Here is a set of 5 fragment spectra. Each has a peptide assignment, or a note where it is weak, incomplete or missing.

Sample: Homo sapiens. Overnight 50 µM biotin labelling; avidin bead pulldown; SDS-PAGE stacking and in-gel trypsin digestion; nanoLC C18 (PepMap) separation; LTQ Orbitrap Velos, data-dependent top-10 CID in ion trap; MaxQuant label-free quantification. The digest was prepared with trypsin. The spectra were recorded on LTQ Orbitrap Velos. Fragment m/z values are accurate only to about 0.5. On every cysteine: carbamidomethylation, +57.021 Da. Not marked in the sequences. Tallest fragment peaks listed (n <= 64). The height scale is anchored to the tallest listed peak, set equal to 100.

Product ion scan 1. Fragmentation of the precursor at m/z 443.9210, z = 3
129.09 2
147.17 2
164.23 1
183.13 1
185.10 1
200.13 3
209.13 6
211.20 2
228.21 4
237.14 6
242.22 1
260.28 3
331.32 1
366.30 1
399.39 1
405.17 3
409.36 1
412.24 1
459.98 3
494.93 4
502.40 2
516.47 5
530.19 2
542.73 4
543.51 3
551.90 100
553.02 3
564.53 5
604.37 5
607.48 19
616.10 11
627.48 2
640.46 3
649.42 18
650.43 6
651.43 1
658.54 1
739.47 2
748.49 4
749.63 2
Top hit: VQALNTVNQSKK (confident)
Mods: none
Calculated mass: 1328.7412 Da
Explained intensity: 54%
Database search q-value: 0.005
Measured neutral mass: 1328.741 Da
Fragment annotation: {"a2": 200.13, "b2-NH3": 211.20, "b2": 228.21, "y8(2+)": 459.98, "y9(2+)": 516.47, "y10(2+)": 551.90, "y5": 604.37, "y11(2+)": 616.10}

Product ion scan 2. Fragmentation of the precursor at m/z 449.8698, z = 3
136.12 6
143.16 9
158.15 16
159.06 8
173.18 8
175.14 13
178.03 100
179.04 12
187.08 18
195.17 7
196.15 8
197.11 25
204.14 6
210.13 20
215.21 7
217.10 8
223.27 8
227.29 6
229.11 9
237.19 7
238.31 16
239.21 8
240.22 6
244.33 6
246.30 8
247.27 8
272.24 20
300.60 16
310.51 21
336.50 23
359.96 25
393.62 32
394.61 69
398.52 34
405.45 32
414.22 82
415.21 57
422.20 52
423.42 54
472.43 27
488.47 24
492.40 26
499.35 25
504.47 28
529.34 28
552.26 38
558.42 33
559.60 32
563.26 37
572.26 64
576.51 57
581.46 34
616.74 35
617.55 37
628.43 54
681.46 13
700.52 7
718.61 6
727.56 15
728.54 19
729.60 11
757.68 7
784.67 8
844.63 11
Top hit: DADANAGLTSCPR (fairly confident)
Mods: only the fixed ones
Calculated mass: 1346.5885 Da
Explained intensity: 16%
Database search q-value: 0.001
Measured neutral mass: 1346.588 Da
Fragment annotation: {"y1-NH3": 158.15, "y1": 175.14, "b2": 187.08, "y2": 272.24, "y3-H2O": 414.22, "y9(2+)": 488.47, "y11(2+)": 581.46, "y12(2+)": 616.74}

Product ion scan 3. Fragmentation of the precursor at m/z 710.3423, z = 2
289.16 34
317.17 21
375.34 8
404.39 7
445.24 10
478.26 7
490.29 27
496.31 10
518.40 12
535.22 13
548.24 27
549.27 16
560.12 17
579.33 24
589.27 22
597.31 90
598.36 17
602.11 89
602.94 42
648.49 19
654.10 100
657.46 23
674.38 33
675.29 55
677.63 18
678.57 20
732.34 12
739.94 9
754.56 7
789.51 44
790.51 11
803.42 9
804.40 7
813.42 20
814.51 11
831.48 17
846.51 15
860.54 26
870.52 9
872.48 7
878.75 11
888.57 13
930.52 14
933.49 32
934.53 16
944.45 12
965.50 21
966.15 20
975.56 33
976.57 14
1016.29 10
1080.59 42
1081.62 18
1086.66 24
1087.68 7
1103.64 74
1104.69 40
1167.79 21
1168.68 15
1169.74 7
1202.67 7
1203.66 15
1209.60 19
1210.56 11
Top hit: IPEFSNDVNGEAK (fairly confident)
Mods: none
Calculated mass: 1418.6678 Da
Explained intensity: 21%
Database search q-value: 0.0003
Measured neutral mass: 1418.670 Da
Fragment annotation: {"y4": 404.39, "y5": 518.40, "y12(2+)": 654.10, "y7": 732.34, "b7": 803.42, "y8": 846.51, "y9": 933.49, "y9 isotope": 934.53, "b9": 1016.29, "y10": 1080.59, "y10 isotope": 1081.62, "b11": 1202.67, "y11": 1209.60, "y11 isotope": 1210.56}

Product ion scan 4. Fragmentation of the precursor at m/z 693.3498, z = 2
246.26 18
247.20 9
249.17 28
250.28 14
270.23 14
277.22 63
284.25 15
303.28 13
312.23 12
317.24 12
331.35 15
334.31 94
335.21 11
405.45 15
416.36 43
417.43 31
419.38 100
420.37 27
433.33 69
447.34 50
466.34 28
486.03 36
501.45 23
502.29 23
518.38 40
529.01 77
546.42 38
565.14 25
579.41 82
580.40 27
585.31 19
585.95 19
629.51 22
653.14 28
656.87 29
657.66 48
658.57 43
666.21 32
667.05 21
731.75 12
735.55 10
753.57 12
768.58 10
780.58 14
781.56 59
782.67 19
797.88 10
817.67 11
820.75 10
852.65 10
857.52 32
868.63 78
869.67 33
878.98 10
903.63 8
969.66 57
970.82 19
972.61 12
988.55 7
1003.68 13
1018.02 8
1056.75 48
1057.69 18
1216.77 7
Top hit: ESLSTSSDLYKR (confident)
Mods: none
Calculated mass: 1384.6834 Da
Explained intensity: 34%
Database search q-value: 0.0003
Measured neutral mass: 1384.685 Da
Fragment annotation: {"y2": 303.28, "b3-H2O": 312.23, "y3": 466.34, "b5": 518.38, "y9(2+)": 529.01, "y4": 579.41, "y4 isotope": 580.40, "y6": 781.56, "y6 isotope": 782.67, "y7": 868.63, "y7 isotope": 869.67, "b9-NH3": 903.63, "y8": 969.66, "y8 isotope": 970.82, "y9": 1056.75, "y9 isotope": 1057.69}

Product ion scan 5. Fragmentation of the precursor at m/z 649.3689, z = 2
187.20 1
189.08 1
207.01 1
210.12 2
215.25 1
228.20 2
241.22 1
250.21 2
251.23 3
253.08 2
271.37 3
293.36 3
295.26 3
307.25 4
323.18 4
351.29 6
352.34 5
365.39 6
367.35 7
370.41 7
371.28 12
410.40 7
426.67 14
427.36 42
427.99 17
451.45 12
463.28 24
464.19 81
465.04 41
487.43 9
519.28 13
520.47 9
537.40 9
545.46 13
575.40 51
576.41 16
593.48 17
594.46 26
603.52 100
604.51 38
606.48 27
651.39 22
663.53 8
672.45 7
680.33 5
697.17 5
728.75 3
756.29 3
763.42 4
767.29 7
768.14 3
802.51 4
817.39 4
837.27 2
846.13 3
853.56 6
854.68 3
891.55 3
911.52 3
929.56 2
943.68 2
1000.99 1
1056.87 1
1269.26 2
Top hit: not identified
Measured neutral mass: 1296.723 Da